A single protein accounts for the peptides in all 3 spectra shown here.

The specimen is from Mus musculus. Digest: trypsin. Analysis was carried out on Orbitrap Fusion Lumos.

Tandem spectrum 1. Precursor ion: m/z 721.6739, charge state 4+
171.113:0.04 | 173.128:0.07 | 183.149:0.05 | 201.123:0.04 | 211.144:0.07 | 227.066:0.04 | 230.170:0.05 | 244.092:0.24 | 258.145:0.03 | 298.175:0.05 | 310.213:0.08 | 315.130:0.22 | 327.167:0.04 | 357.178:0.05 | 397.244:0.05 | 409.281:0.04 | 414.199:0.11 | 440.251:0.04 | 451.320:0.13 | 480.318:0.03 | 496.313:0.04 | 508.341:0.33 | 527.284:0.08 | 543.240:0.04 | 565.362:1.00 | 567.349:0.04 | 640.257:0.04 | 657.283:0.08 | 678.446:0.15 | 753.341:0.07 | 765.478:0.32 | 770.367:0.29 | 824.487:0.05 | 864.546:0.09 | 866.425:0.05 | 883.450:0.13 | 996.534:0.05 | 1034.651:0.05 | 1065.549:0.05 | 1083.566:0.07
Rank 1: DQAVENILLSPLVVASSLGLVSLGGK[+304.2071]
Estimated probability: 0.99
Identified fragments:
mz,ion
171.113,AV internal
173.128,LS-CO internal
183.149,PL-CO internal
201.123,LS internal
211.144,PL internal
227.066,b2-NH3
244.092,b2
258.145,VAS internal
298.175,LSP internal
310.213,PLV internal
315.130,b3
357.178,ENI internal
397.244,SPLV internal
409.281,PLVV internal
414.199,b4
451.320,y1
480.318,y7-H2O++
508.341,y2
543.240,b5
565.362,y3
567.349,PLVVAS internal
640.257,b6-NH3
657.283,b6
678.446,y4
753.341,b7-NH3
765.478,y5
770.367,b7
864.546,y6
866.425,b8-NH3
883.450,b8
996.534,b9
1034.651,y8
1065.549,b10-H2O
1083.566,b10

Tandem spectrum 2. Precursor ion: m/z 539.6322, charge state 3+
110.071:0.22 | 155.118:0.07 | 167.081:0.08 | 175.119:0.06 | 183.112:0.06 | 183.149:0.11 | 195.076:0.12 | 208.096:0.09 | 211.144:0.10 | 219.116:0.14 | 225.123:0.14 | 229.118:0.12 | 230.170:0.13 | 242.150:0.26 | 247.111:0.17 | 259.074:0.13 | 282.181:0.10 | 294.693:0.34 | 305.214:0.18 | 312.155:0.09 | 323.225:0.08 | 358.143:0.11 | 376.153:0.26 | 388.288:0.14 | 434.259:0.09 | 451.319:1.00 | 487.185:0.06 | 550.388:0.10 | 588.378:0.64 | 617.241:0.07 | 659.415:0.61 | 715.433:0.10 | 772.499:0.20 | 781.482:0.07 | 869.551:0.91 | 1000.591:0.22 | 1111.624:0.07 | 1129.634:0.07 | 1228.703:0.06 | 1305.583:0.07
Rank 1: LQM[+15.9949]VEMPLAHK[+304.2071]
Estimated probability: 0.99
Identified fragments:
mz,ion
110.071,imm. H
183.149,PL-CO internal
211.144,PL internal
219.116,M[+15.9949]V-CO internal
225.123,b2-NH3
229.118,VE internal
242.150,b2
247.111,M[+15.9949]V internal
282.181,PLA internal
294.693,y2++
305.214,cleaved tag
358.143,EMP internal
376.153,M[+15.9949]VE internal
451.319,y1
588.378,y2
659.415,y3
772.499,y4
869.551,y5
1000.591,y6
1111.624,y7-H2O
1129.634,y7
1228.703,y8

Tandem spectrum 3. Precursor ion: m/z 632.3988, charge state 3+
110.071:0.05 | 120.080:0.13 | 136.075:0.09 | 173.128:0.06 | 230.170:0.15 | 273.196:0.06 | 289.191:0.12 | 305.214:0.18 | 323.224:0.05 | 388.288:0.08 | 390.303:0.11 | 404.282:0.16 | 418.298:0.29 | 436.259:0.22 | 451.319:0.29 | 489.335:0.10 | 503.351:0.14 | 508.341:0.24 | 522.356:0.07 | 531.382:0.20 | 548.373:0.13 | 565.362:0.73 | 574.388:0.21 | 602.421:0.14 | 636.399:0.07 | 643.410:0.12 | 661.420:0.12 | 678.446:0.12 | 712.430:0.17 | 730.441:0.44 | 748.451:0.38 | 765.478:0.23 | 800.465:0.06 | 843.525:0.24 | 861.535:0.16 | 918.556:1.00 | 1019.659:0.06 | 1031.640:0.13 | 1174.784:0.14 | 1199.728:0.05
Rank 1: [+304.2071]-VVASSLGLVSLGGK[+304.2071]
Estimated probability: 0.99
Identified fragments:
mz,ion
305.214,cleaved tag
404.282,b1
451.319,y1
503.351,b2
508.341,y2
565.362,y3
574.388,b3
643.410,b4-H2O
661.420,b4
678.446,y4
730.441,b5-H2O
748.451,b5
765.478,y5
843.525,b6-H2O
861.535,b6
918.556,b7
1031.640,b8
1199.728,b10-H2O

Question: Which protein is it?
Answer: Serpin H1 (Serpinh1, P19324).

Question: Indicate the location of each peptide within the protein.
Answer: DQAVENILLSPLVVASSLGLVSLGGK (60-85), VVASSLGLVSLGGK (72-85), LQMVEMPLAHK (252-262).

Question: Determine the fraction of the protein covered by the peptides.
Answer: The coverage comes to 37 of 417 residues, or 9%.